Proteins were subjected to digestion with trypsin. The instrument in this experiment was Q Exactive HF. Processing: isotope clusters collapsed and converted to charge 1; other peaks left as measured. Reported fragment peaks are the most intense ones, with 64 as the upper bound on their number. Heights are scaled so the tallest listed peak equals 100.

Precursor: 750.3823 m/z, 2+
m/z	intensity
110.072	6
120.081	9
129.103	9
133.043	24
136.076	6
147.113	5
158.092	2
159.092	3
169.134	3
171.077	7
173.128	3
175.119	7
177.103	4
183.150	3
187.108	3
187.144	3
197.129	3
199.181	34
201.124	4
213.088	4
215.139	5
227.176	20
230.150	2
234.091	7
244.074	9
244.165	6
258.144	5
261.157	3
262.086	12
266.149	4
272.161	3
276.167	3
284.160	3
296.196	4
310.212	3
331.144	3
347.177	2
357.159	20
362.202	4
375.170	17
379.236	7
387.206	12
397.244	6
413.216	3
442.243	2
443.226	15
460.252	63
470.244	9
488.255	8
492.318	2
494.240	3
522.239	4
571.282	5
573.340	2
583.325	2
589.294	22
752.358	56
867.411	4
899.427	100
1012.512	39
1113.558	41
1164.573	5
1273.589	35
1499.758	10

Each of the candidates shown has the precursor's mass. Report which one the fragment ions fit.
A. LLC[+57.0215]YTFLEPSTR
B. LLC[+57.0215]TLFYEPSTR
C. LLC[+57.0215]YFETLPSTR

Answer: B

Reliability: 99%
Fragment matches:
y7 899.427
y4 460.252
y6 752.358
y9 1113.558
y8 1012.512
y10 1273.589
a2 199.181
imm. C(cam) 133.043
y5 589.294
b2 227.176
internal LC[+57.0215]T-H2O 357.159
internal LC[+57.0215]T 375.170
y4-NH3 443.226
internal C[+57.0215]T 262.086
b3 387.206
precursor 1499.758
internal C[+57.0215]T-H2O 244.074
imm. F 120.081
b4-H2O 470.244
b4 488.255
y1 175.119
internal C[+57.0215]T-CO 234.091
imm. Y 136.076
internal TL 215.139
y5-H2O 571.282
internal C[+57.0215]TLF 522.239
internal TL-CO 187.144
internal TL-H2O 197.129
y2 276.167
y1-NH3 158.092
y4-H2O 442.243
b5-H2O 583.325